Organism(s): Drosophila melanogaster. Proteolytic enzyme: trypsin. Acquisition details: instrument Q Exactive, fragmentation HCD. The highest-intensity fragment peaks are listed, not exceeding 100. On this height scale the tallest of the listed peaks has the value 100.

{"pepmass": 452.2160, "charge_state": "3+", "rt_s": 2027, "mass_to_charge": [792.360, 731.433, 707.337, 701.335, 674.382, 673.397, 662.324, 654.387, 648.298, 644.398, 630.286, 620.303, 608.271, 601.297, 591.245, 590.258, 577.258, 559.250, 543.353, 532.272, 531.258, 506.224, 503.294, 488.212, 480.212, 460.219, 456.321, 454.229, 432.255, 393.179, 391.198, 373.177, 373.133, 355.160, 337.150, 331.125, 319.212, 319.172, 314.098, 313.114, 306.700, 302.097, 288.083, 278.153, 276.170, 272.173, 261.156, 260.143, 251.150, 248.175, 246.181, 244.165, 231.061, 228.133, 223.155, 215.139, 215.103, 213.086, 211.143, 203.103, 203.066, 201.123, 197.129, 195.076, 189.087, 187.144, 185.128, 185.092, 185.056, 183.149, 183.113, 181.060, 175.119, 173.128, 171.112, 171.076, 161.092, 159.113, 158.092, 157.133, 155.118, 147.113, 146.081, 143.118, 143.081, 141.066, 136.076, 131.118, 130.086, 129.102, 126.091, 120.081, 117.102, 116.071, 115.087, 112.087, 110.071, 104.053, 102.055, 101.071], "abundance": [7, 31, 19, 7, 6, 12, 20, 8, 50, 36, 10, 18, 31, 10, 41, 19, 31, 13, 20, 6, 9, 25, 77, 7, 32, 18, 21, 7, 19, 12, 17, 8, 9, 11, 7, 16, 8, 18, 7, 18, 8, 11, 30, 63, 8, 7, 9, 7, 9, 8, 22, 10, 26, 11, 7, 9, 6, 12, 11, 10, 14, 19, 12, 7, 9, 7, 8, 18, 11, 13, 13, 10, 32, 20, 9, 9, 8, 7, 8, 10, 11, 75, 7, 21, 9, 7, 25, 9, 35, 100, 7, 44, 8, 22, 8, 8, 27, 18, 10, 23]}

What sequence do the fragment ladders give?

Precursor (3+) at m/z 452.2160: neutral mass 1353.626 Da.

y-ion series, C-terminus onward, starting at 19.018 (water plus a proton):
y1 147.113: +128.095 = K
y2 278.153: +131.040 = M
y3 393.179: +115.026 = D
y4 480.212: +87.033 = S
y5 608.271: +128.059 = Q
y6 707.337: +99.066 = V
From: last y ion; to: whole peptide (MH+); difference: 647.30 = an open gap

b series, read from the N-terminus, starting from a proton (1.007):
b2 276.170: +275.163 = perhaps F + K (order unknown)
b3 391.198: +115.028 = D
b4 506.224: +115.026 = D
b5 577.258: +71.034 = A
b6 648.298: +71.040 = A

Together the steps give [275.163 Da]DDAAVQSDMK, with each open stretch written as its mass.

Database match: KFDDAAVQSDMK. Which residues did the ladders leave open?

275.163 = KF (calculated 275.163)
Calculated mass 1353.623 Da; observed 1353.626 Da.

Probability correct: 99%
Fragment matches:
- y(1), 147.113
- y(2), 278.153
- y(3), 393.179
- y(4), 480.212
- y(5), 608.271
- y(6), 707.337
- b(2), 276.170
- b(3), 391.198
- b(4), 506.224
- b(5), 577.258
- b(6), 648.298
- y(1)-H2O, 129.102
- y(1)-NH3, 130.086
- y(2)-H2O, 260.143
- y(5)-H2O, 590.258
- y(5)-NH3, 591.245
- b(4)-H2O, 488.212
- b(5)-H2O, 559.250
- b(6)-H2O, 630.286
- a(2), 248.175
- a(6), 620.303
- internal-DDA, 302.097
- internal-QSD-H2O, 313.114
- internal-QSD, 331.125
- internal-DDAA, 373.133
- immonium Q, 101.071
- immonium M, 104.053
- immonium F, 120.081